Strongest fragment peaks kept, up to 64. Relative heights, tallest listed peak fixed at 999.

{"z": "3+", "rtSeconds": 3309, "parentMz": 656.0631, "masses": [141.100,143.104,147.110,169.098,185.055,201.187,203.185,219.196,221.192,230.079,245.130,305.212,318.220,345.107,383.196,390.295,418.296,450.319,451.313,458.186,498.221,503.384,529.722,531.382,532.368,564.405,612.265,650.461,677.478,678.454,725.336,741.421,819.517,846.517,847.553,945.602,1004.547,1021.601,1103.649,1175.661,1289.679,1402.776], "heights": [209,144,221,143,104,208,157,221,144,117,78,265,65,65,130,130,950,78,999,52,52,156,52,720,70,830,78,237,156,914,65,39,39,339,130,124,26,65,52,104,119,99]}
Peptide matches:
#1 (itraq8)-LLFPAVDDNLLK(itraq8) - high
PTMs: an iTRAQ 8-plex tag on the N-terminus and an iTRAQ 8-plex tag on K12; Formula: C78[13C]14H152N20[15N]2O24; Mass error: -4.3 ppm; Backbone bonds with an ion: 8 of 11; Source protein: DNA topoisomerase 2-beta (TOP2B, Q02880); Location: 837-848; Taxon: Homo sapiens; Neutral mass: 1965.167 Da; Residues the ladder does not order: P4-V6
Identified fragments: 451.313 (y(1)+); 418.296 (b(1)+); 678.454 (b(3)+); 564.405 (y(2)+); 531.382 (b(2)+); 305.212 (whole tag); 650.461 (a(3)+); 141.100 (int(PA-CO)); 503.384 (a(2)+); 677.478 (y(3)+); 169.098 (int(PA)); 390.295 (a(1)+); 945.602 (b(6)+); 1289.679 (b(9)+); 230.079 (int(DN)); 1175.661 (b(8)+); 1402.776 (b(10)+); 245.130 (int(FP)); 612.265 (int(PAVDDN)); 1021.601 (y(6)+); 458.186 (int(DDNL)); 498.221 (int(PAVDD)); 1004.547 (y(6)-NH3+)

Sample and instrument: The sample was sourced from Homo sapiens. The sample: strain: Calu-3; material: cells. Protein cleavage by trypsin. Source instrument: TripleTOF 5600.